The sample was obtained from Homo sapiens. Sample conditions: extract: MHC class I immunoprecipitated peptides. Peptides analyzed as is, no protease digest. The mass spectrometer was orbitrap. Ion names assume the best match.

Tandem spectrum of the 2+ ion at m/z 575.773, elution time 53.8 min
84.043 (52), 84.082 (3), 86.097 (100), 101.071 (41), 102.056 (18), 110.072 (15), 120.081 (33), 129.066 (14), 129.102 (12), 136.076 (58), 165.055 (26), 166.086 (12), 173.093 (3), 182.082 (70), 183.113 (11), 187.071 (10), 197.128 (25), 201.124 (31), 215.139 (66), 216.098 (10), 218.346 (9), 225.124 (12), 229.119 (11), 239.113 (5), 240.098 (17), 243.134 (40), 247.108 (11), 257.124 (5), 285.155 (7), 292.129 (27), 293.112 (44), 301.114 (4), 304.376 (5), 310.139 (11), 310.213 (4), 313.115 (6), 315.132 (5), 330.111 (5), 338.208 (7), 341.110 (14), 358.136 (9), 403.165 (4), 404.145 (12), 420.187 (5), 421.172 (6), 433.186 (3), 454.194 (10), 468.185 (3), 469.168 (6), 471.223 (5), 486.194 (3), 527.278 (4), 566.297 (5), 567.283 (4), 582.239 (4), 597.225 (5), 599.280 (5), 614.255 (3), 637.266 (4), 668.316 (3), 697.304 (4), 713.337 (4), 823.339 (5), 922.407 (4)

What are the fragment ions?
mz,ion
182.082,y1 +Y
310.139,y2 +Q
243.134,b2 +EI
527.278,b5 +IGN
713.337,b7 +GE
292.129,y2-H2O
293.112,y2-NH3
420.187,y3-H2O
421.172,y3-NH3
225.124,b2-H2O
338.208,b3-H2O
566.297,b6-H2O
567.283,b6-NH3
102.056,a1
215.139,a2
187.071,int(GE)
257.124,int(QQ)
285.155,int(IGN)
301.114,int(NGE)
315.132,int(GEQ)
358.136,int(GNGE)
86.097,imm(L/I)
101.071,imm(Q)
136.076,imm(Y)

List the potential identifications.
EIIGNGEQQY
Conf.: secure
Also possible: nothing close

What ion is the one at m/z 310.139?
Peak m/z 310.139 -> y2: the last 2 residues (QY), charge 1+.

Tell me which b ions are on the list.
b2, b5 and b7.

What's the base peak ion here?
Peak m/z 86.097 -> imm(L/I): the immonium ion of leucine or isoleucine.

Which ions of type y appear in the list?
y1 and y2.